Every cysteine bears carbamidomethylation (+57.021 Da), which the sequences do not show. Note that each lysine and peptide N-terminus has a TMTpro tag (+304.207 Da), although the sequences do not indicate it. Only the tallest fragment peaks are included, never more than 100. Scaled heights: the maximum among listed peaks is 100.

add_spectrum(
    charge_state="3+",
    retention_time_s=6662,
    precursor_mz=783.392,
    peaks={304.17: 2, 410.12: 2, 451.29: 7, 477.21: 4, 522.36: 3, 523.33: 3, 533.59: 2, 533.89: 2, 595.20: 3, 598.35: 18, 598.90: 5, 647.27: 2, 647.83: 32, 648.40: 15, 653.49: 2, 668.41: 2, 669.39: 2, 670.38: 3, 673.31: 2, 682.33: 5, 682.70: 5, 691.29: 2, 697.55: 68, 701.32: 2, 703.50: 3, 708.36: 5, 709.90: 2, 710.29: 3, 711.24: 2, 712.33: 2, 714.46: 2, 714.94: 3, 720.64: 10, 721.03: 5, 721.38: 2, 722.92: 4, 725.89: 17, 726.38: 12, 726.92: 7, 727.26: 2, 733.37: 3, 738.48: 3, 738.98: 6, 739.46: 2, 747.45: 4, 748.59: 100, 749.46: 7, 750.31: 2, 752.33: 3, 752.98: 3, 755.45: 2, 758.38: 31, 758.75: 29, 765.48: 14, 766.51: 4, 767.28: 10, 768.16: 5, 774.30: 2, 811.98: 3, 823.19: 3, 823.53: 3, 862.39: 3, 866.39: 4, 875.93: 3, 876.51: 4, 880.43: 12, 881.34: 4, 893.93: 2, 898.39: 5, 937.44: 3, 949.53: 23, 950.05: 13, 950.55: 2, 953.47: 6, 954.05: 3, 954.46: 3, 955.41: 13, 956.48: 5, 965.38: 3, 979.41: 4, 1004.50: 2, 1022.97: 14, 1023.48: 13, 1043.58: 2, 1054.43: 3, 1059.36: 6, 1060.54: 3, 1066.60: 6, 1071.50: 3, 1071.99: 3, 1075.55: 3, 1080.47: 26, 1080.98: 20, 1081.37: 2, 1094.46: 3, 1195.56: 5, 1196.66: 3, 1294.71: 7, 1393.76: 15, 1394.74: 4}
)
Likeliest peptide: YGEDALLEVVGDGQFFDLG
Probability correct: 0.90
PTMs: only the fixed ones
Explained intensity: 41%
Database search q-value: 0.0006
Source protein: cAMP-binding proteins-catabolite gene activator and regulatory subunit of cAMP-dependent protein kinase (KY5_2744, A0A291Q809)
Location: 136-154
Organism: Streptomyces formicae
Precursor neutral mass: 2347.154 Da
Residues the ladder does not order: Y1-L6, D12-G13, L18-G19
Fragment annotation: y3 (304.17) | y4 (451.29) | y5 (598.35) | y6 (726.38) | y8 (898.39) | y9 (955.41) | y10 (1054.43) | b6 (953.47) | b7 (1066.60) | b8 (1195.56) | b9 (1294.71) | b9^2+ (647.83) | b10 (1393.76) | b10^2+ (697.55) | b11^2+ (725.89) | b13^2+ (811.98) | b15^2+ (949.53) | b16^2+ (1022.97) | b17^2+ (1080.47) | y6-H2O (708.36) | y8-H2O (880.43) | y8-H2O 13C (881.34) | y9 13C (956.48) | b8 13C (1196.66) | b10 13C (1394.74)

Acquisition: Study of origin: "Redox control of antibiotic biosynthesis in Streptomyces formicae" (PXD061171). Source organism: Streptomyces formicae. Sample details: material: whole-cell biomass; medium: SFM agar; time: 5 days growth. Digestion: trypsin. Spectra were recorded on Orbitrap Eclipse using CID fragmentation. The fragment scans are low resolution (about ±0.5 m/z).